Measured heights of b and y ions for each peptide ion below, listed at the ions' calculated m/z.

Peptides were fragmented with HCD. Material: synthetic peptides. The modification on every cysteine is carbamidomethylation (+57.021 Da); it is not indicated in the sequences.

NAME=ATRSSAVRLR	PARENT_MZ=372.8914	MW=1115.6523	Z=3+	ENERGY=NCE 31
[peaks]
* [144.605, 0.011] y2++
* [173.092, 0.119] b2
* [175.119, 0.593] y1
* [208.616, 0.009] b4++
* [222.656, 0.034] y3++
* [252.132, 0.034] b5++
* [272.190, 0.046] y4++
* [287.651, 0.030] b6++
* [288.203, 0.316] y2
* [307.708, 0.047] y5++
* [329.193, 0.102] b3
* [337.185, 0.007] b7++
* [351.224, 0.148] y6++
* [394.741, 1.000] y7++
* [415.236, 0.564] b8++
* [444.304, 0.024] y3
* [471.778, 0.078] b9++
* [472.791, 0.028] y8++
* [503.257, 0.223] b5
* [523.315, 0.045] y9++
* [543.373, 0.010] y4
* [574.294, 0.468] b6
* [673.363, 0.054] b7
* [701.442, 0.009] y6
* [788.474, 0.011] y7

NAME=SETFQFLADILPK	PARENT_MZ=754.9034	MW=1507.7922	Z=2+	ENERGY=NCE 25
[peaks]
* [147.113, 0.064] y1
* [217.082, 0.453] b2
* [244.166, 1.000] y2
* [318.130, 0.374] b3
* [357.250, 0.279] y3
* [465.198, 0.106] b4
* [470.334, 0.122] y4
* [522.808, 0.136] y9++
* [585.361, 0.213] y5
* [593.257, 0.146] b5
* [596.342, 0.135] y10++
* [646.866, 0.176] y11++
* [656.398, 0.487] y6
* [740.325, 0.118] b6
* [769.482, 0.528] y7
* [853.409, 0.115] b7
* [916.550, 0.951] y8
* [1044.609, 0.559] y9
* [1152.557, 0.123] b10
* [1191.677, 0.231] y10
* [1265.641, 0.099] b11
* [1292.725, 0.192] y11

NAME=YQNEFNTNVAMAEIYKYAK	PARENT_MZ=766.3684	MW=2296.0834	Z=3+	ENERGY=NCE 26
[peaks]
* [147.113, 0.027] y1
* [218.150, 0.019] y2
* [292.129, 0.454] b2
* [381.213, 0.041] y3
* [406.172, 0.051] b3
* [457.753, 0.008] y7++
* [493.271, 0.011] y8++
* [509.308, 0.027] y4
* [535.215, 0.059] b4
* [558.792, 0.030] y9++
* [594.310, 0.051] y10++
* [643.844, 0.010] y11++
* [672.372, 0.062] y5
* [682.283, 0.009] b5
* [700.866, 0.011] y12++
* [751.390, 0.060] y13++
* [785.456, 0.041] y6
* [796.326, 0.008] b6
* [808.411, 0.145] y14++
* [881.945, 0.341] y15++
* [914.498, 0.058] y7
* [946.467, 0.154] y16++
* [985.535, 0.109] y8
* [1003.488, 1.000] y17++
* [1011.417, 0.025] b8
* [1067.517, 0.027] y18++
* [1116.576, 0.077] y9
* [1181.522, 0.020] b10
* [1187.613, 0.127] y10
* [1286.681, 0.023] y11
* [1400.724, 0.023] y12

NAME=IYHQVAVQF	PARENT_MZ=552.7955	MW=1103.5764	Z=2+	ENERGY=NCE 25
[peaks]
* [166.086, 0.479] y1
* [294.145, 0.387] y2
* [321.174, 0.014] b5++
* [356.692, 0.183] b6++
* [393.213, 0.054] y3
* [406.227, 0.173] b7++
* [414.214, 0.075] b3
* [464.250, 0.020] y4
* [470.256, 0.193] b8++
* [542.272, 0.123] b4
* [563.319, 0.005] y5
* [641.341, 0.283] b5
* [691.377, 0.006] y6
* [712.378, 0.925] b6
* [811.446, 1.000] b7
* [939.505, 0.358] b8
* [991.500, 0.005] y8

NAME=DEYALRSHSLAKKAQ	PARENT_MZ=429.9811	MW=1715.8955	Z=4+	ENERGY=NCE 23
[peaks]
* [147.076, 0.008] y1
* [218.114, 0.001] y2
* [245.077, 0.100] b2
* [273.174, 0.003] y5++
* [329.716, 0.004] y6++
* [346.208, 0.003] y3
* [353.833, 0.001] b9+++
* [373.232, 0.021] y7++
* [375.888, 0.010] y10+++
* [408.140, 0.005] b3
* [413.582, 0.040] y11+++
* [437.261, 0.198] y12+++
* [441.761, 0.003] y8++
* [474.303, 0.006] y4
* [485.277, 0.006] y9++
* [486.730, 0.002] b8++
* [491.616, 1.000] y13+++
* [524.283, 0.002] b14+++
* [530.246, 0.003] b9++
* [534.630, 0.063] y14+++
* [545.341, 0.020] y5
* [563.328, 0.002] y10++
* [619.870, 0.008] y11++
* [655.389, 0.008] y12++
* [658.425, 0.006] y6
* [745.457, 0.004] y7

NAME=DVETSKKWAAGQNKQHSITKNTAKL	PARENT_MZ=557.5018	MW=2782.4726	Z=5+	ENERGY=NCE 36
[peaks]
* [132.102, 0.735] y1
* [215.103, 1.000] b2
* [260.197, 0.646] y2
* [331.234, 0.149] y3
* [344.145, 0.164] b3
* [371.552, 0.046] y10+++
* [388.237, 0.066] y7++
* [432.282, 0.164] y4
* [488.295, 0.064] y9++
* [494.951, 0.058] y13+++
* [523.269, 0.109] b9++
* [546.325, 0.329] y5
* [556.644, 0.097] y15+++
* [556.825, 0.186] y10++
* [557.953, 0.541] b15+++
* [580.323, 0.125] y16+++
* [587.299, 0.081] b11++
* [620.854, 0.096] y11++
* [632.650, 0.089] b17+++
* [666.029, 0.099] y18+++
* [670.345, 0.102] b18+++
* [708.727, 0.111] y19+++
* [741.923, 0.122] y13++
* [775.467, 0.286] y7
* [780.436, 0.087] y21+++
* [834.463, 0.193] y15++
* [975.583, 0.102] y9

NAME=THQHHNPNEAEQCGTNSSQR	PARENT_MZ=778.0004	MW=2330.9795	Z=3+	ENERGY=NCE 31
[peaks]
* [239.114, 0.583] b2
* [367.172, 0.074] b3
* [378.170, 0.338] b6++
* [477.242, 0.302] y4
* [483.718, 0.333] b8++
* [548.239, 0.996] b9++
* [583.746, 0.699] y10++
* [583.758, 0.699] b10++
* [591.284, 0.282] y5
* [641.290, 0.337] b5
* [648.279, 0.632] b11++
* [692.332, 0.137] y6
* [712.309, 0.532] b12++
* [749.354, 0.906] y7
* [755.333, 0.581] b6
* [789.334, 0.171] y14++
* [792.324, 0.135] b13++
* [909.384, 1.000] y8
* [983.414, 0.110] y17++
* [1037.443, 0.705] y9
* [1047.444, 0.136] y18++
* [1166.485, 0.715] y10
* [1237.523, 0.314] y11
* [1366.565, 0.287] y12